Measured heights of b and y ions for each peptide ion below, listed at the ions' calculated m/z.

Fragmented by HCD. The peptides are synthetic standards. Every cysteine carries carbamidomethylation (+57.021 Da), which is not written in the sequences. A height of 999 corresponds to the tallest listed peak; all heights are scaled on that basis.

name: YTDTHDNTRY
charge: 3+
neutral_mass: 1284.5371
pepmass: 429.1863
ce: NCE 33
peak_mz: [182.08, 265.12, 338.18, 403.18, 439.23, 453.71, 511.22, 552.74, 553.27, 561.74, 668.30, 805.36, 906.41, 1021.43]
rel_int: [40, 30, 40, 989, 90, 609, 380, 190, 400, 549, 999, 310, 130, 30]
ann: ["y1", "b2", "y2", "y6++", "y3", "y7++", "y8++", "b9++", "y4", "y9++", "y5", "y6", "y7", "y8"]

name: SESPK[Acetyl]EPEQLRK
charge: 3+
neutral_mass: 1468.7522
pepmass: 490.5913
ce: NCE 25
peak_mz: [217.08, 304.11, 385.73, 535.30, 544.36, 583.83, 627.35, 691.87, 770.45, 899.49, 1069.60]
rel_int: [270, 60, 50, 40, 10, 500, 999, 20, 80, 30, 10]
ann: ["b2", "b3", "y6++", "y8++", "y4", "y9++", "y10++", "y11++", "y6", "y7", "y8"]

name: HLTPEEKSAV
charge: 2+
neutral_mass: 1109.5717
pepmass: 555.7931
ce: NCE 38
peak_mz: [118.09, 189.12, 251.15, 276.16, 352.20, 380.20, 404.25, 461.74, 497.25, 533.29, 578.29, 662.34, 707.34, 759.39, 835.43, 860.44, 973.52]
rel_int: [50, 60, 999, 10, 330, 30, 120, 50, 30, 70, 80, 20, 120, 110, 20, 70, 10]
ann: ["y1", "y2", "b2", "y3", "b3", "y7++", "y4", "b8++", "b9++", "y5", "b5", "y6", "b6", "y7", "b7", "y8", "y9"]